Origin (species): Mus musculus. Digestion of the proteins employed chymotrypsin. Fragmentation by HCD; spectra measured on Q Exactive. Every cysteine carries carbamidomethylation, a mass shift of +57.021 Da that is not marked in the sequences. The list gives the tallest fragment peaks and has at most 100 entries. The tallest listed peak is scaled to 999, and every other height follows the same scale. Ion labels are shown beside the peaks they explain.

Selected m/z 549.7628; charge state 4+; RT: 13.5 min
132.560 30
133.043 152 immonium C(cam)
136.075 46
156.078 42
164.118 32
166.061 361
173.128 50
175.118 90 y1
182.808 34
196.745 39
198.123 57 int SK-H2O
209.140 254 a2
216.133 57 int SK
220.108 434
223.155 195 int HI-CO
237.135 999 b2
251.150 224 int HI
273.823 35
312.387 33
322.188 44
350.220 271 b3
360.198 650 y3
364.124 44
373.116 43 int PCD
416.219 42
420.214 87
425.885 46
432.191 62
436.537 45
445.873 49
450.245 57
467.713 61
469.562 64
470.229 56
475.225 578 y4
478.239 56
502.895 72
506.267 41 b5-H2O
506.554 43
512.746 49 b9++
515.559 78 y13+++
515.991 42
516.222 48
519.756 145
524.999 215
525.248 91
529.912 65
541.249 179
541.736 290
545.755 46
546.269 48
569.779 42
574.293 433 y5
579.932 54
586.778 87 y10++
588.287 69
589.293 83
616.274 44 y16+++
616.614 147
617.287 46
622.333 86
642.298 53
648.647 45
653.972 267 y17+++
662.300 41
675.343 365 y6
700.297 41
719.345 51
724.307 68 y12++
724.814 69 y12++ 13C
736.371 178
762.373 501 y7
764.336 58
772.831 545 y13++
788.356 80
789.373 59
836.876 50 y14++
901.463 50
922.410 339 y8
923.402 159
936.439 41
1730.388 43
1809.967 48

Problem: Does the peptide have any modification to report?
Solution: The answer is no.

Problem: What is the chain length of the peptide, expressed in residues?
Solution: Its length is 19 residues.

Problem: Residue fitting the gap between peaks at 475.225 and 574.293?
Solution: Peak-to-peak difference 99.068; matches valine (V), residue mass 99.068.

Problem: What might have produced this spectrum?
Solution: VHISSKPCDLHCSTVDGQR
Reliability: high

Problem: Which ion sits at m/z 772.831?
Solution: The annotation at m/z 772.831 is y13++, which stands for the last 13 residues (PCDLHCSTVDGQR), charge 2+.